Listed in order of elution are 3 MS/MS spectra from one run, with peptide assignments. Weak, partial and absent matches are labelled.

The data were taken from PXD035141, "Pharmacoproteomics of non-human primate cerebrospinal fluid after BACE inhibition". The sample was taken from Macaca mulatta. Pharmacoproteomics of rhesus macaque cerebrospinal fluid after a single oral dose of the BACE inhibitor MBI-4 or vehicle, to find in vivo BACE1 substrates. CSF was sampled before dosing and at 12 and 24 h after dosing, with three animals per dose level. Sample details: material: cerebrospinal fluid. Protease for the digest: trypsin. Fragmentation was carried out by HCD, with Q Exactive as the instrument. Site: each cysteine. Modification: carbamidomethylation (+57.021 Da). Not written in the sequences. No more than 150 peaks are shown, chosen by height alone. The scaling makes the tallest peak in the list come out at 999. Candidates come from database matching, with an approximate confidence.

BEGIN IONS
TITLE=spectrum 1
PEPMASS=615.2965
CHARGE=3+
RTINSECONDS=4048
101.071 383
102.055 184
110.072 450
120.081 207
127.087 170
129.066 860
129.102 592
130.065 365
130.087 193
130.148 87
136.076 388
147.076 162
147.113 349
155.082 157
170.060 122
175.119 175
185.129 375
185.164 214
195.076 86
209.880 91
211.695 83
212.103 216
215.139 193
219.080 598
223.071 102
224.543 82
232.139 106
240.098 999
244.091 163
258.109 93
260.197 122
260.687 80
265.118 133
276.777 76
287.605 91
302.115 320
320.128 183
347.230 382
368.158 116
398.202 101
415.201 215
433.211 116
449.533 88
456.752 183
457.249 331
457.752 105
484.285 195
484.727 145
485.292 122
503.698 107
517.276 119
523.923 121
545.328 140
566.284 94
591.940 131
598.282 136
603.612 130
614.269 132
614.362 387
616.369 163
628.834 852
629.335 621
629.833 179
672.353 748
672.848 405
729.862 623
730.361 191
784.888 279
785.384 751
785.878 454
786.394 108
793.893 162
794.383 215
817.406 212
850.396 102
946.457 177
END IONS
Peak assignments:
- y1 +K, 147.113
- y2 +L, 260.197
- y3 +S, 347.230
- y4 +H, 484.285
- y11++, 628.834
- y12++ +S, 672.353
- y13++ +D, 729.862
- y14++ +Q, 793.893
- b2 +EQ, 258.109
- y1-H2O, 129.102
- y1-NH3, 130.087
- y14-H2O++, 784.888
- y14-NH3++, 785.384
- b2-H2O, 240.098
- b3-H2O, 368.158
- a1, 102.055
- int(PG-CO), 127.087
- int(PG), 155.082
- int(QD), 244.091
- int(PGDK), 398.202
- Q immonium, 101.071
- H immonium, 110.072
- F immonium, 120.081
- y4 isotope, 485.292
- y11++ isotope, 629.335
- y11++ 2nd isotope, 629.833
- y13++ isotope, 730.361
Proposed sequence: EQQDSPGDKDFLHSLK
Chance of being right: 99%
Formula: C79H122N22O29
Precursor mass error: -3.9 ppm
Stretches of unproven order: E1-Q2, P6-L12

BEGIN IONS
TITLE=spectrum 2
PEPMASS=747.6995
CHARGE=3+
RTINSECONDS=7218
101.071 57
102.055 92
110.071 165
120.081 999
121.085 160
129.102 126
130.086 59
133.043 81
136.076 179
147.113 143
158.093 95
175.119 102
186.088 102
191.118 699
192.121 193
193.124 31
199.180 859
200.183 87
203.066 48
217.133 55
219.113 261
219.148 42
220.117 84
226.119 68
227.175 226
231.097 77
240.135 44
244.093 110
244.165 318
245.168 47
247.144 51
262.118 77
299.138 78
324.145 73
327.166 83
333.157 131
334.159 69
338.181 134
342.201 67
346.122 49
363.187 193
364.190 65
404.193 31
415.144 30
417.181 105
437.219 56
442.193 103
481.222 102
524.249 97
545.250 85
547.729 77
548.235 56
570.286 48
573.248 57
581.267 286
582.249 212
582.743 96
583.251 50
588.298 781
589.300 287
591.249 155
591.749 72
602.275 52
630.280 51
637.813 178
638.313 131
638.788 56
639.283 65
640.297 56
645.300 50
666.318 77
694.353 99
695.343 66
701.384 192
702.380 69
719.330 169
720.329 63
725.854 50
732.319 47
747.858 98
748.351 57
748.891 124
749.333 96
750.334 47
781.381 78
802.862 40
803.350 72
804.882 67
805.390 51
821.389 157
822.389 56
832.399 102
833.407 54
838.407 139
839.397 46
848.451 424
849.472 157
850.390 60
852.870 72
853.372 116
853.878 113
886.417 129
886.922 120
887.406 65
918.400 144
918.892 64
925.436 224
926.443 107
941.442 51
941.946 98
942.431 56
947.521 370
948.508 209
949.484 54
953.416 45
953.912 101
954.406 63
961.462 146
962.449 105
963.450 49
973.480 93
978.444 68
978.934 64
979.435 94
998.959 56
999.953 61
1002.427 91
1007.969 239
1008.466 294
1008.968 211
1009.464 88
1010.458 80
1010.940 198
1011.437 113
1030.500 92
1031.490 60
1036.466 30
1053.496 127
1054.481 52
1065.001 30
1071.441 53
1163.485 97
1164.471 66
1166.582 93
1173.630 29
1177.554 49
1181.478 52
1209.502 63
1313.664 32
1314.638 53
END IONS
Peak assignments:
- y1 +R, 175.119
- y2 +Y, 338.181
- y4 +GE, 524.249
- y5 +G, 581.267
- y6 +L, 694.353
- y7 +S, 781.381
- y8 +G, 838.407
- y9 +S, 925.436
- y10 +Q, 1053.496
- y11 +L, 1166.582
- y12 +F, 1313.664
- y13++ +H, 725.854
- y15++ +GT, 804.882
- y16++ +Y, 886.417
- y18++ +DQ, 1007.969
- b2 +LI, 227.175
- b3 +D, 342.201
- y1-NH3, 158.093
- y8-NH3, 821.389
- y10-NH3, 1036.466
- y17-H2O++, 941.442
- y17-NH3++, 941.946
- y18-H2O++, 998.959
- a2, 199.180
- int(GGE), 244.093
- Q immonium, 101.071
- E immonium, 102.055
- H immonium, 110.071
- F immonium, 120.081
- Y immonium, 136.076
- F immonium isotope, 121.085
- a2 isotope, 200.183
- y15++ isotope, 805.390
- y8-NH3 isotope, 822.389
- y16++ isotope, 886.922
- y9 isotope, 926.443
- y18++ isotope, 1008.466
- y18++ 2nd isotope, 1008.968
- y18++ 3rd isotope, 1009.464
Proposed sequence: LIDQYGTHFLQSGSLGGEYR
Chance of being right: 99%
Formula: C100H149N27O32
Precursor mass error: -4.2 ppm
Stretches of unproven order: G6-T7, G17-E18

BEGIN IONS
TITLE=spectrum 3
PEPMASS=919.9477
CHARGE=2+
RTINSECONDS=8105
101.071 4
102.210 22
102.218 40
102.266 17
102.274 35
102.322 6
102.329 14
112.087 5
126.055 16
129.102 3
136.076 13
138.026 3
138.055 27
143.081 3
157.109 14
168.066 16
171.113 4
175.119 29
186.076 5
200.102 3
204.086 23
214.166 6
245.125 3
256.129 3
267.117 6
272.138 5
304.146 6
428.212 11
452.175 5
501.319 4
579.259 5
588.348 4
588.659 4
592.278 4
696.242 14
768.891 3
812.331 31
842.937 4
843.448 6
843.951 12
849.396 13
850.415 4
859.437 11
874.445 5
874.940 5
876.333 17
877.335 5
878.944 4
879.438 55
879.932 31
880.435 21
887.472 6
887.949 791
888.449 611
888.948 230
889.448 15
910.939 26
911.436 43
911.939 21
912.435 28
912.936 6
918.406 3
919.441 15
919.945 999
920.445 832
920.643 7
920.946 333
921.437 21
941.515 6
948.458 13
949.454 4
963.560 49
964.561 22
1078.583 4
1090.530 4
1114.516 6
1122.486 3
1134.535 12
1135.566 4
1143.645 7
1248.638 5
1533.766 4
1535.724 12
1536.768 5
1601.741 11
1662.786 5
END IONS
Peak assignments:
- y1 +R, 175.119
- y4 +VLN, 501.319
- y8, 963.560
- y9 +D, 1078.583
- y13, 1535.724
- b2 +RM[Oxidation], 304.146
- b7, 876.333
- y1-H2O, 157.109
- y2-NH3, 272.138
- b7-CH4SO, 812.331
- parent-CH4SO++, 887.949
- parent-H2O++, 910.939
- parent-NH3++, 911.436
- parent++, 919.945
- R-NH3 immonium, 112.087
- Y immonium, 136.076
- b7 isotope, 877.335
- parent-CH4SO++ isotope, 888.449
- parent-CH4SO++ 2nd isotope, 888.948
- parent-CH4SO++ 3rd isotope, 889.448
- parent-NH3++ isotope, 911.939
- parent-NH3++ 2nd isotope, 912.435
- parent-NH3++ 3rd isotope, 912.936
- parent++ isotope, 920.445
- parent++ 2nd isotope, 920.946
- y8 isotope, 964.561
Proposed sequence: RM[Oxidation]PCAEDYLSVVLNR
Chance of being right: 60%